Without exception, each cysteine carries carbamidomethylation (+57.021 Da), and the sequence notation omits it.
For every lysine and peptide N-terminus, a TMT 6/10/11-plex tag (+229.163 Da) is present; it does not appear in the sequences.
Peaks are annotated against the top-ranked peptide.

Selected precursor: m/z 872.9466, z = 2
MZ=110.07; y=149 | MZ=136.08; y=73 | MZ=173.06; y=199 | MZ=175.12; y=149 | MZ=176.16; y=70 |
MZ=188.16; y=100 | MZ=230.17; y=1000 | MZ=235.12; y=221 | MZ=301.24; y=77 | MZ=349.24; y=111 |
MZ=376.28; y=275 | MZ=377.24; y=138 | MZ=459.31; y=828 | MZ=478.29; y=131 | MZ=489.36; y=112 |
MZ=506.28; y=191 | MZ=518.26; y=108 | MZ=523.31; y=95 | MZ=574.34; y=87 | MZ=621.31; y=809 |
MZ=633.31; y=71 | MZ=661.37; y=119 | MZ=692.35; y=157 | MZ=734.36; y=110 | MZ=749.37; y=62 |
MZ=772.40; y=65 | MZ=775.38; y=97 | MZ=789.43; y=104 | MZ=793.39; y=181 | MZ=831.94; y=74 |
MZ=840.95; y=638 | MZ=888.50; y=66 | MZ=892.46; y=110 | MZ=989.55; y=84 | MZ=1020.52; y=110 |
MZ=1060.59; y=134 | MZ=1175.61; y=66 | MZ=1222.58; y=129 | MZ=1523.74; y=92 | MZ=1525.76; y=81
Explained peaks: [(230.17, "cleaved tag"), (459.31, "y2-64"), (621.31, "b3"), (840.95, "p-64^2"), (376.28, "y1"), (506.28, "b2"), (793.39, "b5"), (692.35, "b4"), (377.24, "b1"), (1060.59, "y8-64"), (478.29, "a2"), (1222.58, "b9"), (661.37, "y4-64"), (349.24, "a1"), (892.46, "b6"), (1020.52, "b7"), (789.43, "y5-64"), (775.38, "b5-18"), (523.31, "y2"), (574.34, "y3-64"), (989.55, "y7-64"), (1175.61, "y9-64"), (888.50, "y6-64")]
Peptide call: FEDATVQSDM(+15.99)K (confidence 99%)
Modified residues: oxidation on M10; Molecular formula: C69[13C]8H123N15[15N]2O26S; Theoretical neutral mass: 1743.8755 Da; Mass error: +1.8 ppm; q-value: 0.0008; Residues whose order the peaks leave open: S8-D9

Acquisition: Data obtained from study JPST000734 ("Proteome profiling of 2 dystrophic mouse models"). The sample originates from Mus musculus. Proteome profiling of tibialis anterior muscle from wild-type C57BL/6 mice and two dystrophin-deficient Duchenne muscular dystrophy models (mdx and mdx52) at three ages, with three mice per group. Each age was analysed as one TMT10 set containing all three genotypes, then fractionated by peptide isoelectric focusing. The sample: strain: C57BL/6 background; material: tibialis anterior muscle; health: mixed: healthy and Duchenne muscular dystrophy models; multiplexed genotypes: wild type, mdx, mdx52 (3 mice each); fraction: IEF fraction 14. The peptides result from digestion with trypsin. The mass spectrometer used was Q Exactive, with HCD as the fragmentation method.